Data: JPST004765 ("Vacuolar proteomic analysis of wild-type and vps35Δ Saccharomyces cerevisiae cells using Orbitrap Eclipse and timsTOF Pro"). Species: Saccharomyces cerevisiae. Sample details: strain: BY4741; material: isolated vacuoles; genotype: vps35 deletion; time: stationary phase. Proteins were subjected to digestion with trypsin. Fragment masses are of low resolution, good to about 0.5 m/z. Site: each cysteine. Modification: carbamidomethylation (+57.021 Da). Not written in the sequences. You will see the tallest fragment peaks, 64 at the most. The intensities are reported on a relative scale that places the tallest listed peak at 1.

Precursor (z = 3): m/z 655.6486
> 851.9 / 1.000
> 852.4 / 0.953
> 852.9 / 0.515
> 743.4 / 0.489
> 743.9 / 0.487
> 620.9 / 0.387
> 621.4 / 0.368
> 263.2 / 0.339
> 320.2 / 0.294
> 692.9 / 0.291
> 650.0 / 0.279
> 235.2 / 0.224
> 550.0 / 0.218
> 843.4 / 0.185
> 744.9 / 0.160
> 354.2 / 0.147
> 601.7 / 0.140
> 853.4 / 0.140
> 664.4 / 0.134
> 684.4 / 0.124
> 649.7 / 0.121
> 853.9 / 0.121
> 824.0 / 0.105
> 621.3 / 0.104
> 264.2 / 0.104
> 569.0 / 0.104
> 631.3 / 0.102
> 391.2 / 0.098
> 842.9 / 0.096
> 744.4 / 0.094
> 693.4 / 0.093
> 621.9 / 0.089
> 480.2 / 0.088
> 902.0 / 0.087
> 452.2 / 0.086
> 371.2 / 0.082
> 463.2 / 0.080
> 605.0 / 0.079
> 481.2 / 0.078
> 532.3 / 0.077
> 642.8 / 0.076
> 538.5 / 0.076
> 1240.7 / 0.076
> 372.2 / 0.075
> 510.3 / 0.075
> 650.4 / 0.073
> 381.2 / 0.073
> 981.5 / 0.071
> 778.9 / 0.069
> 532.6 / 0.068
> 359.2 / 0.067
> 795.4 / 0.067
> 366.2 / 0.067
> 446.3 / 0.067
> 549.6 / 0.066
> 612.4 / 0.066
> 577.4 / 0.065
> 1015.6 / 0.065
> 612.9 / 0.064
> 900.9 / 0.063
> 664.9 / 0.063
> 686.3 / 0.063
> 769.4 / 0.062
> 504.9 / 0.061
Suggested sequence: YVGCTGSPAGSHTIMWLK 0.99
Mods: only the fixed ones
Error: -2.3 ppm
Bond coverage: 10 of 17
Taxon: Saccharomyces cerevisiae
Measured neutral mass: 1963.924 Da
Matched peaks: 235.2 [a2], 263.2 [b2], 320.2 [b3], 446.3 [y3], 452.2 [a4], 480.2 [b4], 510.3 [b11-H2O++], 577.4 [y4], 601.7 [y17+++], 620.9 [y11++], 650.0 [p-H2O+++], 664.4 [y12++], 692.9 [y13++], 743.4 [y14++], 842.9 [y16-H2O++], 851.9 [y16++], 900.9 [b17-H2O++], 1015.6 [y8], 1240.7 [y11]